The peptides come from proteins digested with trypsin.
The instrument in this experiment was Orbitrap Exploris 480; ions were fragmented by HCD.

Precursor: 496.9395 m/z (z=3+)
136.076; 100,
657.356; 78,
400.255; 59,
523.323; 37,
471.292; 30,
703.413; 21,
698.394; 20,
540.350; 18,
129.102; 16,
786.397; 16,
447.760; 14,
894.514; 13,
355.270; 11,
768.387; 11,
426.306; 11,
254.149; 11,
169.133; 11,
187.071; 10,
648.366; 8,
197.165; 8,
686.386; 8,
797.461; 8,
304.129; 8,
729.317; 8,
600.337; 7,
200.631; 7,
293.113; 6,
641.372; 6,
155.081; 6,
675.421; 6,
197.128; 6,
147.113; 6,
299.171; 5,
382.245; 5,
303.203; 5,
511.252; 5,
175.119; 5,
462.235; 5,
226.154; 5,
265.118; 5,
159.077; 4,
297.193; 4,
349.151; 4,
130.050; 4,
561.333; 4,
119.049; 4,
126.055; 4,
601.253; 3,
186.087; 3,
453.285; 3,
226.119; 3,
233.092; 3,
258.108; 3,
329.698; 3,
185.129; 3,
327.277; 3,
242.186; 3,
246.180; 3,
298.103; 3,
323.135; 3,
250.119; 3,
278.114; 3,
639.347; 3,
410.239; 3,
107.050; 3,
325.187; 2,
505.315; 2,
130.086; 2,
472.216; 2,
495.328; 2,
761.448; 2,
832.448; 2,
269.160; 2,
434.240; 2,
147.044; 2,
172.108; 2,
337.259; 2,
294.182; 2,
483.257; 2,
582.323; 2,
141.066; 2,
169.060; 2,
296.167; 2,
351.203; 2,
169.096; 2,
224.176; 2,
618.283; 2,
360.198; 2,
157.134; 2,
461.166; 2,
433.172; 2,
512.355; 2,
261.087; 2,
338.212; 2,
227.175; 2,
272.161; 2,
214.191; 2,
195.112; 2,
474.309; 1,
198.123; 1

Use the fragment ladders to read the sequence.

Converting the precursor at m/z 496.9395 (3+) to neutral mass gives 1487.797 Da.

y series (read from the C-terminus; start 19.018, water plus a proton):
y1 147.113: +128.095 = K
y2 246.180: +99.067 = V
y3 303.203: +57.023 = G
y4 400.255: +97.052 = P
y5 471.292: +71.037 = A
y6 600.337: +129.045 = E
y7 657.356: +57.019 = G
y8 786.397: +129.041 = E
Remainder from the last y ion to MH+: 702.41 = a stretch that the mass alone does not identify

b fragments, read from the N-terminus, starting with one proton (1.007):
b2 242.186: +241.179 = a gap consistent with K + L/I
b3 355.270: +113.084 = L/I
b4 426.306: +71.036 = A
b5 540.350: +114.044 = N
b6 703.413: +163.063 = Y
b7 832.448: +129.035 = E

So far the sequence reads [241.179 Da]LANYEGEAPGVK, with masses in place of the unread parts. Each L may be isoleucine.

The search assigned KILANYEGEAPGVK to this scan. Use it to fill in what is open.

- KI: calculated 241.179, observed 241.179
Peptide mass: 1487.798 Da (calculated).

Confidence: secure, 99%
Interpreted peaks:
129.102,y1-H2O
130.086,y1-NH3
136.076,Y immonium
147.113,y1
155.081,internal-PG
157.134,internal-LA-CO
159.077,internal-EG-CO
169.060,internal-EG-H2O
169.096,internal-AP
169.133,b3-H2O 2+
185.129,internal-LA
186.087,internal-AN
187.071,internal-EG
200.631,y4 2+
214.191,a2
224.176,b2-H2O
226.119,internal-APG
227.175,internal-IL
242.186,b2
246.180,y2
250.119,internal-NY-CO
254.149,internal-PGV
258.108,internal-GEA
265.118,internal-YE-CO
278.114,internal-NY
293.113,internal-YE
299.171,internal-LAN
303.203,y3
325.187,internal-APGV
327.277,a3
337.259,b3-H2O
349.151,internal-ANY
355.270,b3
382.245,y4-H2O
400.255,y4
426.306,b4
462.235,internal-LANY
471.292,y5
512.355,a5
523.323,b5-NH3
540.350,b5
582.323,y6-H2O
600.337,y6
639.347,y7-H2O
657.356,y7
675.421,a6
686.386,b6-NH3
703.413,b6
768.387,y8-H2O
786.397,y8
832.448,b7
Probable second peptide in the scan: RGEEEQLSSLSVR, 3+, precursor 497.26. Ions: y1 175.119, b4 472.216, y5 561.333, b5 601.253, y6 648.366, b6 729.317, y7 761.448